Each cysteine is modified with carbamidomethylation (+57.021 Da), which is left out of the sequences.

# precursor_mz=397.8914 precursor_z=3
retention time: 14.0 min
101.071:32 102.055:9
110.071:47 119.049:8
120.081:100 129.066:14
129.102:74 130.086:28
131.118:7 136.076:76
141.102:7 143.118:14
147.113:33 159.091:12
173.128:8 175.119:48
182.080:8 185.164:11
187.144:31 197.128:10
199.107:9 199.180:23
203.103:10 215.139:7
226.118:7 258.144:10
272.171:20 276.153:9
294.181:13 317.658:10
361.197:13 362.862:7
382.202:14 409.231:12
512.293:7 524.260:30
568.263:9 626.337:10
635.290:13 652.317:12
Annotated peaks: y1 = 175.119, imm(H) = 110.071, a2 = 187.144, y6 2+ = 382.202, y5 = 626.337, b2-H2O = 197.128, y4 = 512.293, b2 = 215.139
Call: TILTHNHSLR (fairly confident)
Chemical formula: C51H86N18O15
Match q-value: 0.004
Protein's organism: Mus musculus
Precursor neutral mass: 1190.652 Da
Residues the ladder does not order: T1-I2, L3-T4, H7-L9

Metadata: This one is from Mus musculus. Proteolysis was carried out with trypsin. The instrument was Q Exactive HF, and the fragmentation method was HCD.